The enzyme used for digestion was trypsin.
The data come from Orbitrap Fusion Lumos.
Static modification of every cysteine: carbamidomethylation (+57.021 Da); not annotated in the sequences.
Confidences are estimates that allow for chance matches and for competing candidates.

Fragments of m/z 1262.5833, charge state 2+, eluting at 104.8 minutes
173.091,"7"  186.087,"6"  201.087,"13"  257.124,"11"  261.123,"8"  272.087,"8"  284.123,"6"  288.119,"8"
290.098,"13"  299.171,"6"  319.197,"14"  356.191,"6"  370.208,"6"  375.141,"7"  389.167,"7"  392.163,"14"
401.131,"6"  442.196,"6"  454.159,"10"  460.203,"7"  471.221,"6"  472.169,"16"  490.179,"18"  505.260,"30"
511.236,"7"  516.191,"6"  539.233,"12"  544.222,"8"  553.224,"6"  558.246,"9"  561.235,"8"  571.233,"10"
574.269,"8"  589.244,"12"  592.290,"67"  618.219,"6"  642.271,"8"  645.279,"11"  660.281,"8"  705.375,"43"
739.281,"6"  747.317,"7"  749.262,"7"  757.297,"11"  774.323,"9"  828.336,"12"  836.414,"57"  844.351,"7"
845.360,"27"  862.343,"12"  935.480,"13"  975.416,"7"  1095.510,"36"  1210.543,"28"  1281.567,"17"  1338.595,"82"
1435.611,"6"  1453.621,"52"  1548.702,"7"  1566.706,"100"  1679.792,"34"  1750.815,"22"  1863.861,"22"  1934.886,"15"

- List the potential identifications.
  AESSDVANAILDGADCVMLSGETAK
Estimated confidence: very strong, 99%
Competing matches: -

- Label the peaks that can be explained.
  1566.706 y(15), 1338.595 y(13), 592.290 y(6), 836.414 y(8), 1453.621 y(14), 705.375 y(7), 1095.510 y(10), 1679.792 y(16), 505.260 y(5), 1210.543 y(11), 845.360 b(9), 1750.815 y(17), 490.179 b(5), 1281.567 y(12), 472.169 b(5)-H2O, 319.197 y(3), 201.087 b(2), 935.480 y(9), 290.098 int SSD, 589.244 b(6), 828.336 b(9)-NH3, 757.297 b(8)-NH3, 257.124 int ANA, 571.233 b(6)-H2O, 774.323 b(8), 660.281 b(7), 288.119 b(3), 272.087 int SSD-H2O, 642.271 b(7)-H2O, 1548.702 y(15)-H2O, 173.091 a(2), 389.167 int SSDV, 1435.611 y(14)-H2O, 356.191 int VANA, 186.087 int AN, 299.171 int NAI, 370.208 int ANAI

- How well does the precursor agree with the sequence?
  Against the calculated m/z of 1262.5807, the error is +2.0 ppm.

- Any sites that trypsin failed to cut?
  No, none.

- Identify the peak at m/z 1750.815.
  m/z 1750.815 is identified as y(17), representing the last 17 residues (AILDGADCVMLSGETAK), charge 1+.